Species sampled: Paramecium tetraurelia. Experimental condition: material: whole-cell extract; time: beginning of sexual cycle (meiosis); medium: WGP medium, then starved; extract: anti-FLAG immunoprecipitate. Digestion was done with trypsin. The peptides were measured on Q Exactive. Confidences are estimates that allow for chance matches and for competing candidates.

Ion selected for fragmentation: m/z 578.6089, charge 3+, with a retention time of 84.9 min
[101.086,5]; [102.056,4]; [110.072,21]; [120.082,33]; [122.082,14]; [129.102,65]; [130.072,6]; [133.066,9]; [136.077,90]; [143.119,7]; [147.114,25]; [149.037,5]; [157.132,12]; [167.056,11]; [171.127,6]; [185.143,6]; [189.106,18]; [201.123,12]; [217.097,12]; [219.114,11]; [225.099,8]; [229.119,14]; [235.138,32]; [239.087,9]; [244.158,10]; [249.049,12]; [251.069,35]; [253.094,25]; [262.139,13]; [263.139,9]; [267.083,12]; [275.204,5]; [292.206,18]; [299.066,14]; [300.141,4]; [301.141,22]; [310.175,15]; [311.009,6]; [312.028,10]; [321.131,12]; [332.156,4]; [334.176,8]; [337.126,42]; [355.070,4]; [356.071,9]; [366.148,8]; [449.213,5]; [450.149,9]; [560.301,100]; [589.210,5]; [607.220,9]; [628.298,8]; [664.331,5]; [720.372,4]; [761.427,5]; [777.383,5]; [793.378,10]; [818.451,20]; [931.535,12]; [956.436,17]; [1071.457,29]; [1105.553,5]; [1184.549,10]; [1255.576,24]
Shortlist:
1. LCYVALDYEEEMKK	0.99
Explained intensity: 33% | Neutral mass: 1732.805 Da | Order not shown by the fragments: L1-C2, Y3-V4, E10-M12
Fragment ions: Imm-Y = 136.077, y1-H2O = 129.102, y8 = 1071.457, y1 = 147.114, y10 = 1255.576, a2 = 189.106, y7 = 956.436, b2 = 217.097, y6 = 793.378, y9 = 1184.549, int CYV = 366.148, y10 2+ = 628.298, int YVA = 334.176, y5 = 664.331, y2 = 275.204, Imm-E = 102.056